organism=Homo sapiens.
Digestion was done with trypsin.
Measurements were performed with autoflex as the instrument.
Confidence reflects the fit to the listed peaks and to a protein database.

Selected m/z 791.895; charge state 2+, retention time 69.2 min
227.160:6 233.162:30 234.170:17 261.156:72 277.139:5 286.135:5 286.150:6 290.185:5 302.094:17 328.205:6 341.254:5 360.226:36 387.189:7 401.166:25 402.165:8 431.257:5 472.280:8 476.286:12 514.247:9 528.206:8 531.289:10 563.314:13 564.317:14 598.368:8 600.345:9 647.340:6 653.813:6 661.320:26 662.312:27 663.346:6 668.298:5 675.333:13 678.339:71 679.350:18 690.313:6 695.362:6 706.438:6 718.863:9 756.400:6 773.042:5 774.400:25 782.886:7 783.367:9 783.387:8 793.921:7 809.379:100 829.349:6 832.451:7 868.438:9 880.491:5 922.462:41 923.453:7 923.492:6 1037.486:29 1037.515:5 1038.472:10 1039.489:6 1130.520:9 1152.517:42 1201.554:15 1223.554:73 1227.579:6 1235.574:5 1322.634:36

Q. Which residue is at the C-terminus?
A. It is arginine (R).

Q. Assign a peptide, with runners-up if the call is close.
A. FLVADDIMDSSLTR - 0.99

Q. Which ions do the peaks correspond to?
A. 809.379 (y7+) | 1223.554 (y11+) | 261.156 (b2+) | 678.339 (y6+) | 1152.517 (y10+) | 922.462 (y8+) | 1322.634 (y12+) | 360.226 (b3+) | 233.162 (a2+) | 1037.486 (y9+) | 661.320 (b6+) | 774.400 (b7+) | 401.166 (internal VADD) | 563.314 (y5+) | 476.286 (y4+) | 783.387 (p-H2O++ 13C) | 782.886 (p-H2O++)

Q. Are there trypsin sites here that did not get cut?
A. None present.

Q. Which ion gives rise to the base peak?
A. m/z: 809.379 | Ion: y7+ | Description: the last 7 residues (MDSSLTR), charge 1+